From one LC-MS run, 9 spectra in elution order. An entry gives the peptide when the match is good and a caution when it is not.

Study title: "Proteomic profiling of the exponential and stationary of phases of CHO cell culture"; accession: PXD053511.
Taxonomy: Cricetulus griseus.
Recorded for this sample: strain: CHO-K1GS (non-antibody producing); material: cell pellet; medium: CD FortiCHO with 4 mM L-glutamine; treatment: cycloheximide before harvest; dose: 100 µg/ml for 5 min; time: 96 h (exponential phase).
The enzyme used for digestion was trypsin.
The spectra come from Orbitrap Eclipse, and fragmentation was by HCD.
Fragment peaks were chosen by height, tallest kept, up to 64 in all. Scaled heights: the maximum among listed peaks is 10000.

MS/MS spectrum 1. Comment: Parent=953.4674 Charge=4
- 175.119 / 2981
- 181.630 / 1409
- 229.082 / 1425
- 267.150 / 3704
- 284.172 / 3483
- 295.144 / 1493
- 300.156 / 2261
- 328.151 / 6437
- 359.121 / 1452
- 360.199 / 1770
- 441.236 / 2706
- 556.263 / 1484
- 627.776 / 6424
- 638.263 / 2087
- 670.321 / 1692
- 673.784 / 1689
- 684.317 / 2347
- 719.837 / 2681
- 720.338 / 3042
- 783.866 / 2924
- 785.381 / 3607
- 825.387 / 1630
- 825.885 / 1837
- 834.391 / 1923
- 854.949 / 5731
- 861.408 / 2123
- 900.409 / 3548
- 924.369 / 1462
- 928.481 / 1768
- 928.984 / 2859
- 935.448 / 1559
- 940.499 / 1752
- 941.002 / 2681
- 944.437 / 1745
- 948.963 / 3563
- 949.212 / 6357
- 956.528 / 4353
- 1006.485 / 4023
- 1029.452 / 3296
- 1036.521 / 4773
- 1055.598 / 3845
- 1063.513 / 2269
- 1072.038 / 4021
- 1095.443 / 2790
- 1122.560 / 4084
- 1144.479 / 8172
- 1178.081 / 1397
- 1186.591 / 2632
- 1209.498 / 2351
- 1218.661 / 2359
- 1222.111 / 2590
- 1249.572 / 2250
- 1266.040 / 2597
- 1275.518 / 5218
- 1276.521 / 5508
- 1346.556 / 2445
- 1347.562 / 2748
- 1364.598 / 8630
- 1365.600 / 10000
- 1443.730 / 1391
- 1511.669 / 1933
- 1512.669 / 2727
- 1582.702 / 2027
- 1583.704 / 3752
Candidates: {"FFSDKETFHDIAQTASEFPGAQHYVGGNAALIGQR selected as M+1": "fairly high, 90%"}
PTMs: none
Theoretical neutral mass: 3808.8234 Da
Observed mass: 3809.840 Da (M+1 peak)
Peak annotations: y1 (175.119); a2 (267.150); b2 (295.144); internal-DIA (300.156); y3 (360.199); b10++ (627.776); b11++ (684.317); b12++ (719.837); b12++ isotope (720.338); b13++ (783.866); b14-H2O++ (825.387); b14-H2O++ isotope (825.885); b14++ (834.391); y17++ (854.949); y18++ (928.481); y18++ isotope (928.984); parent-NH3++++ (948.963); parent-NH3++++ isotope (949.212); y10 (956.528); y20++ (1036.521); y11 (1055.598); y21++ (1072.038); y22++ (1122.560); y23-NH3++ (1178.081); y23++ (1186.591); y12 (1218.661); y24++ (1222.111)

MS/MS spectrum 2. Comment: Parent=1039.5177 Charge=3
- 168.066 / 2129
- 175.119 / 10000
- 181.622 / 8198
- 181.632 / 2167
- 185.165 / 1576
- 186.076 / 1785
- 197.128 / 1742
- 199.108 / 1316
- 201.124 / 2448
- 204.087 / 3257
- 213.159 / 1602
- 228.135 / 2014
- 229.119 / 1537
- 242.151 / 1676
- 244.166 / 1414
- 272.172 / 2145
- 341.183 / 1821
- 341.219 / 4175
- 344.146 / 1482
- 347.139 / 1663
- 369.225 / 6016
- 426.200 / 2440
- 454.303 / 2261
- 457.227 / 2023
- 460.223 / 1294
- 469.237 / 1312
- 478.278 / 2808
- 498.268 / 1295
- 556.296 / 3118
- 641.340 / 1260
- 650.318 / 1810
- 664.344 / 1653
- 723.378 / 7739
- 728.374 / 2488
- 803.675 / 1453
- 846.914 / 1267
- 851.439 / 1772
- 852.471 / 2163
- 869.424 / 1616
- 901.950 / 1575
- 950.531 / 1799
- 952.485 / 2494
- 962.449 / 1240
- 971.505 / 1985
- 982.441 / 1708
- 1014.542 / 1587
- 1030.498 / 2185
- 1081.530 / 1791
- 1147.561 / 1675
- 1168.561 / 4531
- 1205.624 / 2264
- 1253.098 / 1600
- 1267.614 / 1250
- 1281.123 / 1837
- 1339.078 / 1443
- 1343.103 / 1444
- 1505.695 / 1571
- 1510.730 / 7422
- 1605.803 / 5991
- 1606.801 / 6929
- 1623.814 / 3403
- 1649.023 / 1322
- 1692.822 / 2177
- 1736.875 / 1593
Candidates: {"LDLDVPDSGPPVFAPVNDVSETQPQEPPR selected as M+1": "high, 99%"}
PTMs: none
Theoretical neutral mass: 3114.5146 Da
Observed mass: 3115.531 Da (M+1 peak)
Peak annotations: y1 (175.119); a2 (201.124); b2 (229.119); y2 (272.172); internal-DLD (344.146); y3 (369.225); internal-PVND (426.200); b4 (457.227); y4 (498.268); b5 (556.296); y6 (723.378); y15++ (846.914); y7 (851.439); y8 (952.485); y9 (1081.530); y10 (1168.561); y15 (1692.822)

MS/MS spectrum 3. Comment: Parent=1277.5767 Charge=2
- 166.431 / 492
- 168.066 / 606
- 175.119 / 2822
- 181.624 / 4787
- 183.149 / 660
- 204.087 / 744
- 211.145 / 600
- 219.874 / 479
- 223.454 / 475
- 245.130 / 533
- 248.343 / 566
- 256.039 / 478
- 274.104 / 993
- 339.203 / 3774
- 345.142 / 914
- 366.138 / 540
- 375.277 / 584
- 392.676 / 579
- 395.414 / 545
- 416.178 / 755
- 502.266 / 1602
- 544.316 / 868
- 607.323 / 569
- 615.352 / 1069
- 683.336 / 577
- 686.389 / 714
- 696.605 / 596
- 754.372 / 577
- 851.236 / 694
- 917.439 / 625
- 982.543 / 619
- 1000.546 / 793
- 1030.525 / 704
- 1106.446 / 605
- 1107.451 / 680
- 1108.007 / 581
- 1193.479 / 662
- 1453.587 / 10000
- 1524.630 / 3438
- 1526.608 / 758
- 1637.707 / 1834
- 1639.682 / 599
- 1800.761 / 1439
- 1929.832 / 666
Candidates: {"ASDAAPLQYLAPYSGC(+57.02)SMGEYFR": "fairly high, 90%"}
PTMs: carbamidomethylation on C16
Theoretical neutral mass: 2553.1304 Da
Mass error: +3.3 ppm
Observed mass: 2553.139 Da
Peak annotations: y1 (175.119); internal-PL-CO (183.149); internal-PL (211.145); b3 (274.104); internal-PLQ (339.203); b4 (345.142); b5 (416.178); internal-PLQY (502.266); internal-PLQYL (615.352); internal-PLQYLA (686.389); b8 (754.372); b9 (917.439); b10 (1030.525); y9 (1106.446); y9 isotope (1107.451); y10 (1193.479); y12 (1453.587); y13 (1524.630); y14 (1637.707); y15 (1800.761)

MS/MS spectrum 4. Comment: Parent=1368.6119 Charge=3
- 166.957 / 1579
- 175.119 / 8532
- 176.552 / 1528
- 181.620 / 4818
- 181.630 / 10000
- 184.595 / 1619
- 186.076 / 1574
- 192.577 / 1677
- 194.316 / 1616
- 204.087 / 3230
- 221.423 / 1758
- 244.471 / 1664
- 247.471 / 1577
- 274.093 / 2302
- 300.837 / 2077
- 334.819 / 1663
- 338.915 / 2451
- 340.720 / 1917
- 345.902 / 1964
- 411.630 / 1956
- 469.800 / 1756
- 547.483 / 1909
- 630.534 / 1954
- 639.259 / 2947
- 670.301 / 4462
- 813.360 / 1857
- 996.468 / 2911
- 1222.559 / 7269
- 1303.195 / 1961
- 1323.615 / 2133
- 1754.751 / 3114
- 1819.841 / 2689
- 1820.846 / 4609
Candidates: {"KEPDAEPVEGDEEEAQAATTDAPNGDLTPEMILSMMDR selected as M+1": "low, 60%"}
Observed mass: 4102.814 Da (M+1 peak)
Peak annotations: y1 (175.119); y5 (639.259); b6 (670.301); y8 (996.468); y10 (1222.559); y11 (1323.615); y16 (1819.841); y16 isotope (1820.846)

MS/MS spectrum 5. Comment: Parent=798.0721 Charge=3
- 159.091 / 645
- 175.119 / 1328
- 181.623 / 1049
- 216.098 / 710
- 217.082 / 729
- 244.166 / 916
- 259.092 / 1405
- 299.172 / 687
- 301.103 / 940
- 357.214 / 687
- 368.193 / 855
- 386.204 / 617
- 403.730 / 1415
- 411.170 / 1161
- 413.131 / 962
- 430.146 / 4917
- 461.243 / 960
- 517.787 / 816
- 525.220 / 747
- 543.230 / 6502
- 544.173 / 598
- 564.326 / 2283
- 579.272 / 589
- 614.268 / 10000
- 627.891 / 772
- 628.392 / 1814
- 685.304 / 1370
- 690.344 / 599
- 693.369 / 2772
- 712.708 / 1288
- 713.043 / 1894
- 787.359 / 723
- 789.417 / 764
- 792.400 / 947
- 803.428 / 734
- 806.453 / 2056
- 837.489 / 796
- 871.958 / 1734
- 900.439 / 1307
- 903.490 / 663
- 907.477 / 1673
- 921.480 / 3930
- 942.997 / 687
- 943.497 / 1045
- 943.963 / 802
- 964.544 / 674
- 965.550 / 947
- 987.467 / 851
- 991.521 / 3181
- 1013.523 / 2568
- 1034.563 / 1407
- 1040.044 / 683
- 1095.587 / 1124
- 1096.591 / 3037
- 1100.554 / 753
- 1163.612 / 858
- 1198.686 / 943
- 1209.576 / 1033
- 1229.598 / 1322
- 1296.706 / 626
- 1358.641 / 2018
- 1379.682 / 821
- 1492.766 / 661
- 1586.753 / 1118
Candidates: {"C(+39.99)LGPPAAHLLSEELDLEFNKR": "medium, 70%"}
Observed mass: 2391.194 Da
Peak annotations: y1 (175.119); internal-SE (217.082); internal-EE (259.092); y6++ (403.730); b4 (411.170); y7++ (461.243); y8++ (517.787); y4 (564.326); y11++ (690.344); y5 (693.369); y19+++ (712.708); y19+++ isotope (713.043); b8 (787.359); parent-NH3+++ (792.400); y13++ (803.428); y6 (806.453); y14++ (871.958); b9 (900.439); y15++ (907.477); y7 (921.480); y16++ (942.997); y16++ isotope (943.497); y17++ (991.521); b10 (1013.523); y8 (1034.563); y18++ (1040.044); b11 (1100.554); y9 (1163.612); b12 (1229.598); b13 (1358.641); y11 (1379.682); y12 (1492.766); b15 (1586.753)

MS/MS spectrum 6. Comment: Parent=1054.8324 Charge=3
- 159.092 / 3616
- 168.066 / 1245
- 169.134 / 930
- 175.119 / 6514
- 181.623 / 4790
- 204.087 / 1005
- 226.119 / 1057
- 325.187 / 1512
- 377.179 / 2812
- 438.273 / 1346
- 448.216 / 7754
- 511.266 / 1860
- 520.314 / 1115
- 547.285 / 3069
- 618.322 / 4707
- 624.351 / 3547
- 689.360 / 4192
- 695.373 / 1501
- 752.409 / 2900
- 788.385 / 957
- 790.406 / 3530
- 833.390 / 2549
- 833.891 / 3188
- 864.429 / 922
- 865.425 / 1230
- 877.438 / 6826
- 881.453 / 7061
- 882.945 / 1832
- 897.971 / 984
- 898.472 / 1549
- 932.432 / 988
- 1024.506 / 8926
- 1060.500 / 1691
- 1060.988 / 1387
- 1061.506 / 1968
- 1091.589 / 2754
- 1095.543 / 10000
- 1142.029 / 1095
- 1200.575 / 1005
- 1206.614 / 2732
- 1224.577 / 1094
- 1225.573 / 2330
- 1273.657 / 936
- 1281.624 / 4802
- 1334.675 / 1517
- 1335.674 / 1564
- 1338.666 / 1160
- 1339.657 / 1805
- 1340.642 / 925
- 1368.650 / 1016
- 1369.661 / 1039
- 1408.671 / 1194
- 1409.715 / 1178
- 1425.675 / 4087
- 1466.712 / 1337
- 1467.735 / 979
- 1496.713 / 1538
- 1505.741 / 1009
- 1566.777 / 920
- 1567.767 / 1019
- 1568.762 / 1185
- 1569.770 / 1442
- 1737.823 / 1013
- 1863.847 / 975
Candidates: {"WPNLIQEPLDQGNC(+57.02)AGSWAFSTAAVASDR selected as M+1": "high, 99%"}
PTMs: carbamidomethylation on C14
Theoretical neutral mass: 3160.4672 Da
Observed mass: 3161.475 Da (M+1 peak)
Peak annotations: immonium W (159.092); y1 (175.119); internal-PNL (325.187); y3 (377.179); internal-PNLI (438.273); y4 (448.216); b4 (511.266); y5 (547.285); y6 (618.322); b5 (624.351); y7 (689.360); internal-PNLIQE (695.373); b6 (752.409); y8 (790.406); b7-NH3 (864.429); b7-NH3 isotope (865.425); y9 (877.438); b7 (881.453); y10 (1024.506); b9 (1091.589); y11 (1095.543); b10 (1206.614); y12 (1281.624); b11 (1334.675); b11 isotope (1335.674); y13 (1368.650); y13 isotope (1369.661); y14 (1425.675); y15 (1496.713); b13 (1505.741); b17-NH3 (1863.847)

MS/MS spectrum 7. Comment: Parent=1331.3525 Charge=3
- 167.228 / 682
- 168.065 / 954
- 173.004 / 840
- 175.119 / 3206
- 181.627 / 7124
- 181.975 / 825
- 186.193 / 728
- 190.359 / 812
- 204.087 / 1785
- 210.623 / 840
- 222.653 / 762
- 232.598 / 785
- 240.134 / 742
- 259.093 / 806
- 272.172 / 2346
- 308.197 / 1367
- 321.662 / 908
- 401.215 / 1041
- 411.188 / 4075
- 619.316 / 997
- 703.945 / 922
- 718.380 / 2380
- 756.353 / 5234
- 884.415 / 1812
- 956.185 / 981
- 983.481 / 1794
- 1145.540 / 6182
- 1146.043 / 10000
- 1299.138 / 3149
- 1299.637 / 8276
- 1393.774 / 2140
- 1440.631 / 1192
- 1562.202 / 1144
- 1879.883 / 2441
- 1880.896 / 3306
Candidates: {"VSVEVVTGGGPGLQLPPLPPTDPEIEEGEIVQPEEEPR selected as M+2": "low, 60%"}
Observed mass: 3991.036 Da (M+2 peak)
Peak annotations: y1 (175.119); y2 (272.172); internal-LPP (308.197); y3 (401.215); internal-PPTD (411.188); y6 (756.353); y7 (884.415); y8 (983.481); y20++ (1145.540); y20++ isotope (1146.043); y23++ (1299.138); y23++ isotope (1299.637); b15 (1393.774); y16 (1879.883); y16 isotope (1880.896)

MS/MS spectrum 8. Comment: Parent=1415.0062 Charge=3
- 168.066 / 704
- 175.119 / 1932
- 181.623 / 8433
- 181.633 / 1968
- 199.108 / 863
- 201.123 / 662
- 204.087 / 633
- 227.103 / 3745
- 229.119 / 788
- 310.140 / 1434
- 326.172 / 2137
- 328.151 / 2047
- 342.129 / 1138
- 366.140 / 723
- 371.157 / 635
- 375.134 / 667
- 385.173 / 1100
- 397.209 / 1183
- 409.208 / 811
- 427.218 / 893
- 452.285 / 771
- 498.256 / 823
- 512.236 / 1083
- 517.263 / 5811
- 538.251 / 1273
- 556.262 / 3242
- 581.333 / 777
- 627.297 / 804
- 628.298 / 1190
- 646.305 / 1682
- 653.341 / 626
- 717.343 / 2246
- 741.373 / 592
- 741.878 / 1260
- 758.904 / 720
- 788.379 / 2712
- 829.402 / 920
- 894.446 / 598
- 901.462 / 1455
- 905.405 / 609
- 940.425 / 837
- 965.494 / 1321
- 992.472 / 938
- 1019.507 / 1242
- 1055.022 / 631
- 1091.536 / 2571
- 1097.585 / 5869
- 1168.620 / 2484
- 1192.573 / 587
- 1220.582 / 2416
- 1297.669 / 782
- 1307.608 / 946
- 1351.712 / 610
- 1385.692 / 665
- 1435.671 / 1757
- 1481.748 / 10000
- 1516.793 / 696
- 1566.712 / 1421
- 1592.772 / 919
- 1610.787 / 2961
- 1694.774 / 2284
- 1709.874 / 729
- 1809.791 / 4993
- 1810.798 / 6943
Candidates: {"DLESLRDYVESQMQDPEVAPETVEPSEAPVLAAEPTGDK selected as M+1": "high, 99%"}
PTMs: none
Theoretical neutral mass: 4240.9846 Da
Observed mass: 4241.997 Da (M+1 peak)
Peak annotations: internal-PT (199.108); a2 (201.123); internal-PE (227.103); b2 (229.119); internal-PET-H2O (310.140); internal-PEV (326.172); internal-PET (328.151); internal-DPE (342.129); internal-PTGD (371.157); internal-MQD (375.134); internal-PSEA (385.173); internal-PEVA (397.209); internal-PETV (427.218); internal-PVLAA (452.285); y5 (517.263); internal-PETVE (556.262); internal-PVLAAE (581.333); y6-H2O (628.298); y6 (646.305); y7 (717.343); y15++ (741.373); y15++ isotope (741.878); y8 (788.379); b7 (829.402); y9 (901.462); b15++ (905.405); b8 (992.472); b9 (1091.536); y11 (1097.585); y12 (1168.620); b10 (1220.582); y13 (1297.669); b11 (1307.608); b12 (1435.671); y15 (1481.748); b13 (1566.712); y16-H2O (1592.772); y16 (1610.787); b14 (1694.774); y17 (1709.874); b15 (1809.791); b15 isotope (1810.798)

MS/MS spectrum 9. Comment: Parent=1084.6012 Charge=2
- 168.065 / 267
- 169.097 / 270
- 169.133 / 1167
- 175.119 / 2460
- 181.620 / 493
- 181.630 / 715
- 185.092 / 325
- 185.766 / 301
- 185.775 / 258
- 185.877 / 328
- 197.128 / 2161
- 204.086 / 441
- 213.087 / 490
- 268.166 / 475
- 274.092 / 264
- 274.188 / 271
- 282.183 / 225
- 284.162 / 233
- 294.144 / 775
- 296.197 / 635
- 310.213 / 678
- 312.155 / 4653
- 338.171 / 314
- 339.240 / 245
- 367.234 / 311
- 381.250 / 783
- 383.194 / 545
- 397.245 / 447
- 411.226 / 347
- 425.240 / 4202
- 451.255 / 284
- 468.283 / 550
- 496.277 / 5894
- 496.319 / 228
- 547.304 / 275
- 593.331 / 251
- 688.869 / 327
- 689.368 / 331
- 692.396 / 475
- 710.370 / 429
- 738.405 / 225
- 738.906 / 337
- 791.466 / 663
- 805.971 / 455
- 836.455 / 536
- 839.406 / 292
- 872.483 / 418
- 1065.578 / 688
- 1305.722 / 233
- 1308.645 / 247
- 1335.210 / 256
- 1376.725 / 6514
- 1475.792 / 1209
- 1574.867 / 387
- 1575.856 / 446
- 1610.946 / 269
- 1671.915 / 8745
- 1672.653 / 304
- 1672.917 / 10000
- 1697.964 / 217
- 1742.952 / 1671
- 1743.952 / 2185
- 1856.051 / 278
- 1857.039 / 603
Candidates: {"DPVLAPVVPVDLLEYC(+57.02)LVR selected as M+1": "high, 99%"}
PTMs: carbamidomethylation on C16
Theoretical neutral mass: 2166.1759 Da
Observed mass: 2167.188 Da (M+1 peak)
Peak annotations: internal-AP (169.097); internal-PV-CO (169.133); y1 (175.119); a2 (185.092); internal-PV (197.128); b2 (213.087); internal-APV (268.166); y2 (274.188); internal-LAP (282.183); a3 (284.162); b3-H2O (294.144); internal-PVV (296.197); internal-PVL (310.213); b3 (312.155); internal-APVV (367.234); internal-PVLA (381.250); a4 (397.245); internal-VPVD (411.226); b4 (425.240); a5 (468.283); b5 (496.277); y4 (547.304); b6 (593.331); y11++ (688.869); y11++ isotope (689.368); b7 (692.396); y5 (710.370); y12++ (738.405); y12++ isotope (738.906); b8 (791.466); y14++ (836.455); y6 (839.406); y8 (1065.578); y11 (1376.725); y12 (1475.792); y13 (1574.867); y14 (1671.915); y14 isotope (1672.917); y15 (1742.952); y15 isotope (1743.952); y16 (1856.051); y16 isotope (1857.039)